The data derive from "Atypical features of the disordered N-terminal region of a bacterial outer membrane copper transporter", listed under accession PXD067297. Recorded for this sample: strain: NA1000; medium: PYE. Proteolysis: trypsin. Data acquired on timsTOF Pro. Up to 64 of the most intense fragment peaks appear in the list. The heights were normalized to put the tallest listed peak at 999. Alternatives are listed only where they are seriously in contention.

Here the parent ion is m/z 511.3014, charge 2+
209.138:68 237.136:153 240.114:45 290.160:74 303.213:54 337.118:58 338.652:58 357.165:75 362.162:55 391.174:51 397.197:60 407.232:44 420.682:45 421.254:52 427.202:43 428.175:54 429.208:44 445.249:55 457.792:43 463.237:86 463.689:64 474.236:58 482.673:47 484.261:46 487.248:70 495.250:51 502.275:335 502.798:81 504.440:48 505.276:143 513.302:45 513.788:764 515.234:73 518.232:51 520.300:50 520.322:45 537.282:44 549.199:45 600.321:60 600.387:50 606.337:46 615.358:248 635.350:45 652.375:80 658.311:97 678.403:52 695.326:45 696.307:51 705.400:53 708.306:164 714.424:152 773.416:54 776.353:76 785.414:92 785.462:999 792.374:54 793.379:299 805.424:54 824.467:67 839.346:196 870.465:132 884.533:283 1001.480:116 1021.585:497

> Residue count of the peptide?
Residues: 11.

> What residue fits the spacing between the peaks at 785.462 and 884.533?
The gap equals 99.071 and corresponds to valine (V), which has a residue mass of 99.068.

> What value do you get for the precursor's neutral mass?
Taking the proton mass 1.00728 off the m/z and then multiplying by 2 gives 1020.588 Da.

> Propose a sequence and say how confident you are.
HVAVIGAGAAR
Estimated confidence: 0.99

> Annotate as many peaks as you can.
785.462	y_9
1021.585	parent
502.275	y_6
884.533	y_10
615.358	y_7
237.136	b_2
714.424	y_8
290.160	b_3-H2O
209.138	a_2
445.249	y_5
705.400	b_8
520.322	b_5

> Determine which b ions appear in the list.
b2, b5 and b8.